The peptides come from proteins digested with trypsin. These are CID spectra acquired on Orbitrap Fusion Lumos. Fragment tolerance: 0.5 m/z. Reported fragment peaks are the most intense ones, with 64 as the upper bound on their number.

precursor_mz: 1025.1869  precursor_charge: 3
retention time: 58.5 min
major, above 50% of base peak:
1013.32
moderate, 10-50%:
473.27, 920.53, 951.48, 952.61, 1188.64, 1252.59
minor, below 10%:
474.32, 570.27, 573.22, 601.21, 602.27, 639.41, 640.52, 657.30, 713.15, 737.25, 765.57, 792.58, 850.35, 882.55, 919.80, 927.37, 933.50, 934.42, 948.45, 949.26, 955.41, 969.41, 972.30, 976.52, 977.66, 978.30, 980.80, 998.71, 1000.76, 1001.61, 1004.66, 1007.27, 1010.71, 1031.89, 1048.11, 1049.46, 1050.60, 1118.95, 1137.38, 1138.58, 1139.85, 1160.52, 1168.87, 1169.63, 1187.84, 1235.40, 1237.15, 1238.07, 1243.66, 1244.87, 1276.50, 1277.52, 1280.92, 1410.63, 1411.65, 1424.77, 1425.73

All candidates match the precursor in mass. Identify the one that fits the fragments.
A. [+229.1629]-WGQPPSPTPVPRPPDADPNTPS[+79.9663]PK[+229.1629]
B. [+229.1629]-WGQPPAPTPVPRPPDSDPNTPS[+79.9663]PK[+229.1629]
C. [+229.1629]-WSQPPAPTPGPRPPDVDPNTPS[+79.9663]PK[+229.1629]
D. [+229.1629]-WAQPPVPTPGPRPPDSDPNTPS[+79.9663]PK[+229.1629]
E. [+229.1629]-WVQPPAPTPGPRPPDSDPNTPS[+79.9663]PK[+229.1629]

Choose A, [+229.1629]-WGQPPSPTPVPRPPDADPNTPS[+79.9663]PK[+229.1629].

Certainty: 90%
Next best: [+229.1629]-WGQPPSPTPVPRPPDADPNT[+79.9663]PSPK[+229.1629] (confidence 5%)
Peak identities for the leading candidate:
ion	m/z
y2 or b2	473.27
a3	573.22
b3	601.21
b3 13C	602.27
y4-98	639.41
y4-98 13C	640.52
b12^2	765.57
b6	882.55
b15^2	919.80
y7-98 or a7	951.48
b17^2	1013.32
y7	1049.46
y7 13C	1050.60
y20^2	1188.64
y21^2	1237.15
y10-98 or b22-98^2	1252.59
b10	1276.50
b10 13C	1277.52